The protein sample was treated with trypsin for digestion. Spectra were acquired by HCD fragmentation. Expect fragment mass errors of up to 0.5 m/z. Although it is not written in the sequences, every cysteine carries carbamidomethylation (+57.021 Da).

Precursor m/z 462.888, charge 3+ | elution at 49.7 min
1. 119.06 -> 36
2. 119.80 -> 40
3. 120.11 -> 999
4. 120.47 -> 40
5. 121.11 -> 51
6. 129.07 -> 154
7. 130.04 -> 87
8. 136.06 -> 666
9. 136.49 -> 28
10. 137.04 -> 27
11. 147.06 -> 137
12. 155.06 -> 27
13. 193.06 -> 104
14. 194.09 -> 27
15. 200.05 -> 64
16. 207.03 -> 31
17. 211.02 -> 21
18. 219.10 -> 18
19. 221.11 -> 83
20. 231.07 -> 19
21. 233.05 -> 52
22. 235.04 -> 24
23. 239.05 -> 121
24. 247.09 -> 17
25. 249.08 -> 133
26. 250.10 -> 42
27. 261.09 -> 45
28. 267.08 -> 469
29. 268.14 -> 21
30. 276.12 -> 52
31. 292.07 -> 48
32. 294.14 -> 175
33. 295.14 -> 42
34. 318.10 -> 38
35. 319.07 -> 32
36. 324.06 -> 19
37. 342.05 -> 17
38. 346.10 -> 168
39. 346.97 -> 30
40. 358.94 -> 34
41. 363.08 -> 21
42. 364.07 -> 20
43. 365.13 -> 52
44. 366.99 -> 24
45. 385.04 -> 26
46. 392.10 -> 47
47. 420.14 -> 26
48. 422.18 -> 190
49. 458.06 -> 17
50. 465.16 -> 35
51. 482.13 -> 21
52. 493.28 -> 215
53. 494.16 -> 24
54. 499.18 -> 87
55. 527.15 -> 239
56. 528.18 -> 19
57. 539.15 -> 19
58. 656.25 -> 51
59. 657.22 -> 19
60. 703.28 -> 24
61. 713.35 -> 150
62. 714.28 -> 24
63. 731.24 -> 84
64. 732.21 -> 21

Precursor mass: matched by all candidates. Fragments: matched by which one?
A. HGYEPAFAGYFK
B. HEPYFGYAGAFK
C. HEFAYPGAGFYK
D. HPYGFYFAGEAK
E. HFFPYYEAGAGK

Candidate B: HEPYFGYAGAFK. A count of matched b and y ions gives 4 for A, 12 for B, 3 for C, 4 for D and 4 for E.

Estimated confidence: very high
Peaks accounted for: immonium F 120.11, y1-H2O 129.07, immonium Y 136.06, y1 147.06, a2 239.05, b2-H2O 249.08, b2 267.08, y2-H2O 276.12, y2 294.14, b3-H2O 346.10, y3 365.13, y4 422.18, y5 493.28, y5 13C 494.16, a4 499.18, b4 527.15, b4 13C 528.18, y7 713.35, y7 13C 714.28, b6 731.24, b6 13C 732.21